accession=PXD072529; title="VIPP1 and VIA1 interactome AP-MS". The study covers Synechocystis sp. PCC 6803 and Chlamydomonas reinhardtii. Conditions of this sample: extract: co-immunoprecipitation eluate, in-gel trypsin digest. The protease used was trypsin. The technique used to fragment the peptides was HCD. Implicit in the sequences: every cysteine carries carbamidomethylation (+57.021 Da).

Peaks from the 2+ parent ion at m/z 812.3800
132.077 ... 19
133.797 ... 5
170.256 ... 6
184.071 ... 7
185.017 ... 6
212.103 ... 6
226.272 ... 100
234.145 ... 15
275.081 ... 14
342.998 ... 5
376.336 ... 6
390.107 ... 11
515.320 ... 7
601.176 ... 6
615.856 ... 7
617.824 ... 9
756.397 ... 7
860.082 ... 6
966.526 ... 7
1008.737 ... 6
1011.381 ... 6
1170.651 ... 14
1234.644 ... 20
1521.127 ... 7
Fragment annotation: 234.15 (y2), 275.08 (b2), 390.11 (b3), 617.82 (y11(2+)), 756.40 (y6), 966.53 (y8), 1170.65 (y11-CH4SO), 1234.64 (y11)
Rank 1: NCDPNGPLM[Oxidation]VYISK (confidence 0.90)
Theoretical neutral mass: 1622.7433 Da; Precursor mass error: +1.3 ppm; Matched intensity: 32%; Bond coverage: 5 of 13; Species: Chlamydomonas reinhardtii; Measured neutral mass: 1622.745 Da